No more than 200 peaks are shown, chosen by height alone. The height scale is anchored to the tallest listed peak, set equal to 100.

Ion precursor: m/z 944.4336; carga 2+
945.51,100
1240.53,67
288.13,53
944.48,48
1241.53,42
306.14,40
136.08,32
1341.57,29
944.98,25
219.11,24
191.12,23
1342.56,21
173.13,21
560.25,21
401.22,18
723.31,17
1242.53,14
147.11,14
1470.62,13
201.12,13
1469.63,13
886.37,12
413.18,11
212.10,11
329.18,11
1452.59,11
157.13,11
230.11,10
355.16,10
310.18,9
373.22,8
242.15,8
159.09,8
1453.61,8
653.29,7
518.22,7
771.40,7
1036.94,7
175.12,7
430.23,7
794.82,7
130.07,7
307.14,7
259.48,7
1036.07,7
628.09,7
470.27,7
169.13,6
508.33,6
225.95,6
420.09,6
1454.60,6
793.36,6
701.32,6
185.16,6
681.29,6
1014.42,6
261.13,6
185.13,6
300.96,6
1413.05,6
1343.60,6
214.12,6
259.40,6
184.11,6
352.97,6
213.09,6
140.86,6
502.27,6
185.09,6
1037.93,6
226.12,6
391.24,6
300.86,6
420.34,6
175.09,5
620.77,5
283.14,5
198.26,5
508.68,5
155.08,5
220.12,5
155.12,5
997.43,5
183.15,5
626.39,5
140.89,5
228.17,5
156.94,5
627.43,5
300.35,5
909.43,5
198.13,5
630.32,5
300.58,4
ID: AFSIQTPEQYYFCYK, secure, 99%
Mods: none
Molecular formula: C90H122N18O25S
Calculated monoisotopic mass: 1886.8549 Da
Precursor error: -1.2 ppm
Share of listed intensity explained: 51%
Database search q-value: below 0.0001
Source protein: Tyrosine-protein phosphatase non-receptor type 9 (PTPN9, P43378)
Organism: Homo sapiens
Precursor neutral mass: 1886.853 Da
Fragment matches: y9 = 1240.53, b3-H2O = 288.13, y9 M+1 = 1241.53, b3 = 306.14, Imm-Y = 136.08, y10 = 1341.57, b2 = 219.11, a2 = 191.12, internal SI-CO = 173.13, y4 = 560.25, b4-H2O = 401.22, y5 = 723.31, y9 M+2 = 1242.53, y1 = 147.11, internal SI = 201.12, y11 = 1469.63, y6 = 886.37, y3 = 413.18, internal QT-H2O = 212.10, internal SIQ = 329.18, y11-NH3 = 1452.59, internal QT = 230.11, internal PEQ = 355.16, y2 = 310.18, internal IQ = 242.15, internal PEQY = 518.22, internal SIQT = 430.23, b3 M+1 = 307.14, internal PEQYY = 681.29, y9(2+) = 620.77, b2 M+1 = 220.12, b6-H2O = 630.32

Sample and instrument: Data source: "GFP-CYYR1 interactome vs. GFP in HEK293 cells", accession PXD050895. The origin of the sample is Homo sapiens. The sample: strain: HEK293; material: cell lysate; extract: GFP-Trap affinity pull-down. The protein sample was treated with trypsin for digestion. Spectra were acquired by HCD fragmentation; the instrument was Q Exactive HF-X.